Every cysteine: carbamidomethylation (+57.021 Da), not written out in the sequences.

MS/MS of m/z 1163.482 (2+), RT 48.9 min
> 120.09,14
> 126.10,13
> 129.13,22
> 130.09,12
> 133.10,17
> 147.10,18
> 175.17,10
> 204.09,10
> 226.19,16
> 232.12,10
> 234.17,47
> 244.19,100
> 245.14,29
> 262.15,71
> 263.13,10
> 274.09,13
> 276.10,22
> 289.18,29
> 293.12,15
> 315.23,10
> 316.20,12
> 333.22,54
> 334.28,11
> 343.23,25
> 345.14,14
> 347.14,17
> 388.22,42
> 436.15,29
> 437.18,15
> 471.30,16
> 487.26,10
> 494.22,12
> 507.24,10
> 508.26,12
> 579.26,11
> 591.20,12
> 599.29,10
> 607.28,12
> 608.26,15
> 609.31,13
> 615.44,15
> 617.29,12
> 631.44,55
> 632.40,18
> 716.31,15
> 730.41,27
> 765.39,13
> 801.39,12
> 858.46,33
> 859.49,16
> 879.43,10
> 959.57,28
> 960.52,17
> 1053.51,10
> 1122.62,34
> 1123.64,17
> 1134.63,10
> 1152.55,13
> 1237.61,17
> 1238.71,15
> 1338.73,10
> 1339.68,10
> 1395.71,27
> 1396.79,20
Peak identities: 147.10 y1 | 244.19 y2 | 343.23 y3 | 471.30 y4 | 631.44 y5 | 730.41 y6 | 801.39 y7 | 858.46 y8 | 959.57 y9 | 1122.62 y10 | 1237.61 y11 | 1338.73 y12 | 1395.71 y13 | 262.15 b2 | 333.22 b3 | 608.26 b5 | 129.13 y1-H2O | 226.19 y2-H2O | 315.23 b3-H2O | 316.20 b3-NH3 | 591.20 b5-NH3 | 234.17 a2 | 120.09 imm F | 632.40 y5 isotope | 859.49 y8 isotope | 960.52 y9 isotope | 1123.64 y10 isotope | 1238.71 y11 isotope | 1339.68 y12 isotope | 1396.79 y13 isotope
Proposed peptide: NFACDCYGTDYTGAVCQVPK (near certain)
Modified residues: only the fixed ones; Formula: C98H144N26O34S3; Bonds covered: 16 of 19; Taxon: Exaiptasia diaphana; Observed mass: 2324.949 Da

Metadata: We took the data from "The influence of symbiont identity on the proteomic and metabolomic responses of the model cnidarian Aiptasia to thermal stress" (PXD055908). Sample source (organism): Exaiptasia diaphana. Sample conditions: material: host tissue fraction (symbionts removed). Digestion: trypsin. Acquisition details: instrument Orbitrap Fusion Lumos, fragmentation HCD. Fragment masses are of low resolution, good to about 0.5 m/z.